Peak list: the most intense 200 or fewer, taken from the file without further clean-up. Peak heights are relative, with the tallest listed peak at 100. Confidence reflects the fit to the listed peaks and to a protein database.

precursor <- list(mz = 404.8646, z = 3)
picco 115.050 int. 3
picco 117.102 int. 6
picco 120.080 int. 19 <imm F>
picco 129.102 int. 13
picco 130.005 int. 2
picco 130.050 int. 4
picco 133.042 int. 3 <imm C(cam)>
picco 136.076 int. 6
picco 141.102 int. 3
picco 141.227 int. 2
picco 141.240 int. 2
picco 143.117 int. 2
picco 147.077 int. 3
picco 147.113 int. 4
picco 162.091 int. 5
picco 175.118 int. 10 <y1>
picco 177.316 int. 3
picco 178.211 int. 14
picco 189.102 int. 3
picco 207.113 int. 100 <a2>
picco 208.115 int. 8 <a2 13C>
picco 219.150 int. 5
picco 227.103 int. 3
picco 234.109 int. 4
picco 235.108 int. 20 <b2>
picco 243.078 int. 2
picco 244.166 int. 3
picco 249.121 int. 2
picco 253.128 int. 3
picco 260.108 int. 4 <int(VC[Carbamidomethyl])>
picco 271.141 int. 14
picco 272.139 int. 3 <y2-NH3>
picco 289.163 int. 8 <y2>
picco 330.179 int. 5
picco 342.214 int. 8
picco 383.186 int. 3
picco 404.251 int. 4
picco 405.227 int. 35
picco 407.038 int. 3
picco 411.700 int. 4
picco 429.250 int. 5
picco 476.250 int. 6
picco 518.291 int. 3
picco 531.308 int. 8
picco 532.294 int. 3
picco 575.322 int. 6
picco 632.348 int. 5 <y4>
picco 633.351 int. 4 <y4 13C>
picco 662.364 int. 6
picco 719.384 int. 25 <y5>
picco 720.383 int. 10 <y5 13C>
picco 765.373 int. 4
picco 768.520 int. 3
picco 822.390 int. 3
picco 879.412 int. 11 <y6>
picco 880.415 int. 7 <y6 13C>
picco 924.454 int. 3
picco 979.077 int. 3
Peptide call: SFVC[Carbamidomethyl]STK[GG]NR, 99%
Mods: carbamidomethylation on C4 and a diglycine remnant of ubiquitin on K7
Molecular formula: C49H81N17O17S
Monoisotopic mass: 1211.5717 Da
Error: +0.2 ppm
Cleavages seen: 6 of 8
Taxon: Homo sapiens
Neutral mass: 1211.572 Da
Order not fixed by the main ion series: S1-F2, T6-K7

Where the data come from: The sample material stems from Homo sapiens. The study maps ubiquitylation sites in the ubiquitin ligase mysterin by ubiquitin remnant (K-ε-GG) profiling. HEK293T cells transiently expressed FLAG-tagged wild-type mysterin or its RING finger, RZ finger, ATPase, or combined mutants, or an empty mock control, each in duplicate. Sample details: strain: HEK293T; material: cells; genotype: mysterin wild type overexpression; extract: K-ε-GG ubiquitin remnant peptide enrichment. Protease for the digest: trypsin. Acquired on Orbitrap Fusion Lumos with HCD.